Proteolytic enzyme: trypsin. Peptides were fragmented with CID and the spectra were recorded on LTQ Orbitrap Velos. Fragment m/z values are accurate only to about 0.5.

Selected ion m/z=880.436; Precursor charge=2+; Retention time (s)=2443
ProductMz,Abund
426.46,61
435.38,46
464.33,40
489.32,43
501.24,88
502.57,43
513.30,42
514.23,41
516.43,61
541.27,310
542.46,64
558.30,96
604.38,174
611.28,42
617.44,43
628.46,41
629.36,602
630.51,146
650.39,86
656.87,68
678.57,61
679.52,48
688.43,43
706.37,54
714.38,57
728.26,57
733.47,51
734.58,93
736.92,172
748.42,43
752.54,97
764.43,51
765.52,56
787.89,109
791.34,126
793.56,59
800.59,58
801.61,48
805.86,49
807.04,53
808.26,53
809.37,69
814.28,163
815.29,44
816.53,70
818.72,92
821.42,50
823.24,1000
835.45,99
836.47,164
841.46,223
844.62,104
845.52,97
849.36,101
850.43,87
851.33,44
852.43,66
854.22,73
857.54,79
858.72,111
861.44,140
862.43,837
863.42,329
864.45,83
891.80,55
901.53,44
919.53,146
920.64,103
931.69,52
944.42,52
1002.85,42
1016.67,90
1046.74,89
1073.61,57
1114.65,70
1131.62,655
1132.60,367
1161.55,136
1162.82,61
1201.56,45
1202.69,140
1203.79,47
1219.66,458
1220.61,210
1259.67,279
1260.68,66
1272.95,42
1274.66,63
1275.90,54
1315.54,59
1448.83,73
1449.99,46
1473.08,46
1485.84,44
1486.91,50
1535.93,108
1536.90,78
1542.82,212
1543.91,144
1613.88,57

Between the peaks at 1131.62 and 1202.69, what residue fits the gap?
The two peaks differ by 71.07; this matches alanine (A), residue mass 71.04.

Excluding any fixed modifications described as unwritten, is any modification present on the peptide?
No, nothing to report.

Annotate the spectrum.
y5+ at 501.24 | y6+ +G at 558.30 | y7+ +A at 629.36 | y9+ +PD at 841.46 | y13+ at 1219.66 | y14++ +R at 688.43 | y15++ +P at 736.92 | y17++ +AT at 823.24 | b5+ at 541.27 | b9+ at 919.53 | b10+ +P at 1016.67 | b11+ +D at 1131.62 | b12+ +A at 1202.69 | b13+ +G at 1259.67 | b16+ +PGE at 1542.82 | b17+ +A at 1613.88 | y13-H2O+ at 1201.56 | b9-H2O+ at 901.53 | b11-NH3+ at 1114.65 | b5+ isotope at 542.46 | y7+ isotope at 630.51 | b9+ isotope at 920.64 | b11+ isotope at 1132.60 | b12+ isotope at 1203.79 | y13+ isotope at 1220.61 | b13+ isotope at 1260.68 | b16+ isotope at 1543.91

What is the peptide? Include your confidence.
#1 DATPRPPPSPDAGPGEAK (99%)

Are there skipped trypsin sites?
It has none.

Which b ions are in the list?
b5, b9, b10, b11, b12, b13, b16 and b17.

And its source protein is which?
ATP-dependent helicase, DEAD/DEAH-box family (dedA, Q1D015), residues 624 to 641.

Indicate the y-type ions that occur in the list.
y5, y6, y7, y9, y13, y14, y15 and y17.